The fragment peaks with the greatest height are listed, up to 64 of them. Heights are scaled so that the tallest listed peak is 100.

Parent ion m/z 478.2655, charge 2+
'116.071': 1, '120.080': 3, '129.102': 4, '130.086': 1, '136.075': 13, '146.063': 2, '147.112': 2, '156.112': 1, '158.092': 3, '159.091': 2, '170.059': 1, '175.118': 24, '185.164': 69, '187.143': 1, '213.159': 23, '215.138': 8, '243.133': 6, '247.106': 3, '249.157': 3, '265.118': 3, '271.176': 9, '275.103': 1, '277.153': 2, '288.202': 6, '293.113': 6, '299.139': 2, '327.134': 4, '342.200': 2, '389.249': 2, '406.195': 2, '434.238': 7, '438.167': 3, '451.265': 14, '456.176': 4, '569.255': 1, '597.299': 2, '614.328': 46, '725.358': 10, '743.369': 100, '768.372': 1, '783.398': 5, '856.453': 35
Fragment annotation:
| m/z | ion |
|---|---|
| 175.118 | y1 +R |
| 288.202 | y2 +I |
| 451.265 | y3 +Y |
| 614.328 | y4 +Y |
| 743.369 | y5 +E |
| 856.453 | y6 +L |
| 213.159 | b2 +VL |
| 342.200 | b3 +E |
| 158.092 | y1-17 |
| 271.176 | y2-17 |
| 434.238 | y3-17 |
| 597.299 | y4-17 |
| 725.358 | y5-18 |
| 185.164 | a2 |
| 215.138 | int(LE-28) |
| 243.133 | int(LE) |
| 249.157 | int(YI-28) |
| 265.118 | int(EY-28) |
| 275.103 | int(EY-18) |
| 277.153 | int(YI) |
| 293.113 | int(EY) |
| 299.139 | int(YY-28) |
| 327.134 | int(YY) |
| 406.195 | int(LEY) |
| 438.167 | int(EYY-18) |
| 456.176 | int(EYY) |
| 569.255 | int(LEYY) |
| 136.075 | Imm-Y |
Best hit: VLEYYIR
Estimated confidence: secure, 99%
Modifications: none | Elemental formula: C46H70N10O12 | Calculated mass: 954.5175 Da | Mass error: -1.1 ppm | Backbone bonds with an ion: 6 of 6 | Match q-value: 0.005 | Cleavage: one end was not made by the enzyme

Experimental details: Enzyme used for proteolysis: trypsin. Note that the data were acquired on Orbitrap Exploris 480 with HCD fragmentation.